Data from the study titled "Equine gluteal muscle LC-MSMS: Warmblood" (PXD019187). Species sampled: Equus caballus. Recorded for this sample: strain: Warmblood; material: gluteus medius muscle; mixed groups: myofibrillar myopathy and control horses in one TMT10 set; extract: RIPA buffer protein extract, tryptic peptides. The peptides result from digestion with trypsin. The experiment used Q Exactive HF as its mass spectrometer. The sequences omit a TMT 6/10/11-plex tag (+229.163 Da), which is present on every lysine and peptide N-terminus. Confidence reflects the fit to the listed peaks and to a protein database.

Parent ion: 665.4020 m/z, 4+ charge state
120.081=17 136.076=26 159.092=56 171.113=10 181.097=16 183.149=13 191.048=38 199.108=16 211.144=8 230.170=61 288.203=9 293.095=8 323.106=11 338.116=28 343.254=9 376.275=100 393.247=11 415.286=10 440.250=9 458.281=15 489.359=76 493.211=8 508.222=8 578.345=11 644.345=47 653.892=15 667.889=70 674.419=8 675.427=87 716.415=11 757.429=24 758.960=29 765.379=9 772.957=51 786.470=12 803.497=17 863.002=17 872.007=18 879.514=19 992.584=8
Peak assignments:
376.28 → y_1
489.36 → y_2
667.89 → b_8++
230.17 → tag ion
159.09 → immonium W
772.96 → b_10++
644.35 → b_4
136.08 → immonium Y
757.43 → b_5
872.01 → b_12++
863.00 → b_12-H2O++
803.50 → y_4
199.11 → internal PT
181.10 → internal PT-H2O
458.28 → b_2
183.15 → internal PI-CO
786.47 → y_4-NH3
716.42 → b_9++
578.35 → internal YGK
171.11 → internal PT-CO
415.29 → internal GK
343.25 → b_1
440.25 → internal PTIQ
992.58 → b_14++
211.14 → internal PI
Best hit: IDADIYGKPIPTIQWIK
Probability correct: 99%
Mods: only the fixed ones
Formula: C118[13C]12H207N24[15N]3O31
Theoretical neutral mass: 2657.5765 Da
Mass error: +0.9 ppm
Share of listed intensity explained: 70%
From protein: Titin (TTN, A0A5F5PKC5)
Organism: Equus caballus